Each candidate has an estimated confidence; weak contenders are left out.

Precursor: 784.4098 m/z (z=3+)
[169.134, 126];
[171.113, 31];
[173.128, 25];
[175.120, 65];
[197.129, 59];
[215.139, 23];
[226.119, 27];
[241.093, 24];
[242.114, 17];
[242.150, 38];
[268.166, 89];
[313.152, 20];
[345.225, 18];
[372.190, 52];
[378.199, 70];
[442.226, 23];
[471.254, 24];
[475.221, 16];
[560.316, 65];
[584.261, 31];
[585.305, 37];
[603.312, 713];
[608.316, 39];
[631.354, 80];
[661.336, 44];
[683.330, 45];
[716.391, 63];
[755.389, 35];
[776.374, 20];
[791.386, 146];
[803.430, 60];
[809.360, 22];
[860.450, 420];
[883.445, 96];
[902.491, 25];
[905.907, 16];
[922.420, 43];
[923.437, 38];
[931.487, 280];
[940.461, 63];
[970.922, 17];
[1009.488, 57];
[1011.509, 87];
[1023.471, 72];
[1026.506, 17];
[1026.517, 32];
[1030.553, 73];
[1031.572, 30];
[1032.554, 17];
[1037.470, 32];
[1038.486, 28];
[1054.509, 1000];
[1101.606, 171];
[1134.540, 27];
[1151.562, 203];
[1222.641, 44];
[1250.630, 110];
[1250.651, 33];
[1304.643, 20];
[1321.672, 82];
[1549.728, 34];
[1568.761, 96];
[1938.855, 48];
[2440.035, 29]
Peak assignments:
169.134	int. PV-CO
171.113	int. VA
197.129	int. PV
226.119	int. PQ
241.093	b2-H2O
242.150	int. QL
268.166	int. PVA
313.152	int. PQS
372.190	b3
378.199	y4
442.226	b7^2
471.254	b4
585.305	y6-H2O
603.312	y6
608.316	b5
661.336	b12^2
716.391	y7
755.389	b6
803.430	y8
860.450	y9
883.445	b7
923.437	b8-NH3
931.487	y10
940.461	b8
1026.517	a9
1030.553	y11
1037.470	b9-NH3
1054.509	b9
1134.540	b10-NH3
1151.562	b10
1222.641	a11
1250.630	b11
1304.643	b12-NH3
1321.672	b12
Best match: (carb)-SQLVHFQGNPVAVAGSIPQSGSK (prob. 85%)
PTMs: carbamylation on the N-terminus; Chemical formula: C102H163N31O33; Precursor error: +2.0 ppm; Matched intensity: 75%; Bonds covered: 16 of 22; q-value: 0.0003; Measured neutral mass: 2350.208 Da; Order not shown by the fragments: S1-L3, P18-Q19, S20-K23

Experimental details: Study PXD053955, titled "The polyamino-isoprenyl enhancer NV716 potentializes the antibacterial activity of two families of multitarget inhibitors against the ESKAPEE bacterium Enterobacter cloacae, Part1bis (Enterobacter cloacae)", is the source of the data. organism=Enterobacter cloacae. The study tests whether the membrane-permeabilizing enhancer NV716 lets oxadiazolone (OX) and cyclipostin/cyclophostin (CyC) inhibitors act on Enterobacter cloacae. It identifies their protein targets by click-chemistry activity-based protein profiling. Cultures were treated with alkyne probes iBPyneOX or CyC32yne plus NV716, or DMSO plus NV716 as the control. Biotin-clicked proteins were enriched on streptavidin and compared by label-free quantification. Recorded for this sample: strain: ATCC 23355; material: cell lysate; extract: streptavidin enrichment of click-labelled proteins. Cleavage enzyme: trypsin. The measurements were made on Q Exactive Plus. Where isotope peaks gave a fragment's charge, it was converted to its singly charged m/z.